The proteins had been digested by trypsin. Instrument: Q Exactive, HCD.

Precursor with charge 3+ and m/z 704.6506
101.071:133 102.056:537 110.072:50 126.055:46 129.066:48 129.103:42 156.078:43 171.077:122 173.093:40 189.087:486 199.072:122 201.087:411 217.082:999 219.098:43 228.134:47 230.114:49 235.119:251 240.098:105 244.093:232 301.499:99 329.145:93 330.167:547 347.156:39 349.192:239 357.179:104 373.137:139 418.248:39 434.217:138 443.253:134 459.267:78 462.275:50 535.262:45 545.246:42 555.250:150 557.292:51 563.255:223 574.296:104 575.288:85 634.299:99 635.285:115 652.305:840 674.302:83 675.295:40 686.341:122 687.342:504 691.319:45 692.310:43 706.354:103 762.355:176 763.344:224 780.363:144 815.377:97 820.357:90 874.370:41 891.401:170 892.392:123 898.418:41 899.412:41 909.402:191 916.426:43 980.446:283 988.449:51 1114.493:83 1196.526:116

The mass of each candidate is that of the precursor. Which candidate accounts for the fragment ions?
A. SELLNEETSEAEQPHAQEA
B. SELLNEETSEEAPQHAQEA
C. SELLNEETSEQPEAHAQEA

SELLNEETSEAEQPHAQEA (A). b and y ions with a match: 15 for A, 13 for B and 12 for C.

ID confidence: very strong
Explained peaks: 101.07 (immonium Q), 102.06 (immonium E), 110.07 (immonium H), 189.09 (a(2)+), 199.07 (b(2)-H2O+), 201.09 (y(2)-H2O+), 217.08 (b(2)+), 219.10 (y(2)+), 228.13 (int LN), 235.12 (int PH), 244.09 (int NE), 329.15 (y(3)-H2O+), 330.17 (b(3)+), 347.16 (y(3)+), 357.18 (int LNE), 373.14 (int NEE), 434.22 (int QPHA), 443.25 (b(4)+), 555.25 (y(5)+), 557.29 (b(5)+), 563.26 (int PHAQE), 634.30 (y(6)-H2O+), 635.29 (y(6)-NH3+), 652.31 (y(6)+), 686.34 (b(6)+), 762.36 (y(7)-H2O+), 763.34 (y(7)-NH3+), 780.36 (y(7)+), 815.38 (b(7)+), 891.40 (y(8)-H2O+), 892.39 (y(8)-NH3+), 898.42 (b(8)-H2O+), 899.41 (b(8)-NH3+), 909.40 (y(8)+), 916.43 (b(8)+), 980.45 (y(9)+), 1114.49 (b(10)-H2O+), 1196.53 (y(11)+)